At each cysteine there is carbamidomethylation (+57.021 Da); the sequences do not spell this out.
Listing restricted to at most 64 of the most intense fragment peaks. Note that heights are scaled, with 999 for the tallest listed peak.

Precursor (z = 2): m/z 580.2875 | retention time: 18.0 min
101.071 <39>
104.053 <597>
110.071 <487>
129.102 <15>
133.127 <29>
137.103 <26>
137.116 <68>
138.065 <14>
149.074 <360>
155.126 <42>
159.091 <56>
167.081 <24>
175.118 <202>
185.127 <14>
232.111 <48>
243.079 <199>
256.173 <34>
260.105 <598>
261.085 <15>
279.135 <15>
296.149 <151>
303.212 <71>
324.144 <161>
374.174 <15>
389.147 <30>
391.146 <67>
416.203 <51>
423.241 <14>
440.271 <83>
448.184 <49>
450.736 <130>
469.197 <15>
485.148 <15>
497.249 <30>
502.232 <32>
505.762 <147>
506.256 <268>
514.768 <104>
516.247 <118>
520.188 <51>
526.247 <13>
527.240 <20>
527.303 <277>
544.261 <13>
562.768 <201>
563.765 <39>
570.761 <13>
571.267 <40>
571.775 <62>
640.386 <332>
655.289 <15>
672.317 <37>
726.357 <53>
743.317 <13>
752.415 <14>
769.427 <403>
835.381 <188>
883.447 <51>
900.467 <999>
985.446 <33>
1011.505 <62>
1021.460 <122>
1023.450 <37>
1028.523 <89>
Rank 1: MQMELSHKR
Conf.: 99%
Modified residues: none; Elemental formula: C47H82N16O14S2; Calculated mass: 1158.5638 Da; Intensity explained: 72%; Protein match: Mitotic spindle assembly checkpoint protein MAD1 (MAD1L1, Q9Y6D9); Position in protein: 72-80; Residues the ladder does not order: none
Explained peaks: 101.071 [Imm-Q], 104.053 [Imm-M], 110.071 [Imm-H], 175.118 [y1], 232.111 [a2], 243.079 [b2-NH3], 260.105 [b2], 303.212 [y2], 374.174 [int(MEL)], 389.147 [int(QME)], 391.146 [b3], 423.241 [y3-NH3], 440.271 [y3], 450.736 [y7++], 502.232 [int(QMEL)], 505.762 [y8-H2O++], 506.256 [y8-NH3++], 514.768 [y8++], 520.188 [b4], 527.303 [y4], 571.775 [p-NH3++], 640.386 [y5], 769.427 [y6], 883.447 [y7-NH3], 900.467 [y7], 985.446 [b8], 1011.505 [y8-NH3], 1028.523 [y8]

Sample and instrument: The sample was taken from Homo sapiens. The peptides result from digestion with trypsin. MS2 fragmentation method: HCD.